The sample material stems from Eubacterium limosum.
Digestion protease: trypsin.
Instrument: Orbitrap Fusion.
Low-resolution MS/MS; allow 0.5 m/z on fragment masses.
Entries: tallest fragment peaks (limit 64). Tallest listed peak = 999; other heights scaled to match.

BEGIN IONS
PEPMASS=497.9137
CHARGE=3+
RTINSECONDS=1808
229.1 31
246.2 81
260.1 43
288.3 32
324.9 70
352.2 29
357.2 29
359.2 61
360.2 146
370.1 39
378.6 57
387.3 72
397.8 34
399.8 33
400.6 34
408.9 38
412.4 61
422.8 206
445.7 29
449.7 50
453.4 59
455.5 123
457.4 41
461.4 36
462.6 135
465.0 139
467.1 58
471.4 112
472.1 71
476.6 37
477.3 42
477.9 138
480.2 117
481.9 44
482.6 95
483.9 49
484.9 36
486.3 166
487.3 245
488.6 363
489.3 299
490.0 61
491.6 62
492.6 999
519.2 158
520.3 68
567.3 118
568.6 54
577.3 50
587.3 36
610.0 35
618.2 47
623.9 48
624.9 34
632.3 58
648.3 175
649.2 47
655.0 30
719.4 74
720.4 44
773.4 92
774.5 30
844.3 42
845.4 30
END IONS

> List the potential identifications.
1. KDLETWAEC[Carbamidomethyl]IAR (99%)

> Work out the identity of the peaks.
y(2) at 246.2, b(3) at 357.2, y(3) at 359.2, y(6)++ at 360.2, b(7)++ at 422.8, b(4) at 486.3, b(8)++ at 487.3, y(4) at 519.2, y(4) isotope at 520.3, b(9)++ at 567.3, b(5) at 587.3, y(5) at 648.3, y(5) isotope at 649.2, y(6) at 719.4, y(6) isotope at 720.4, b(6) at 773.4, b(6) isotope at 774.5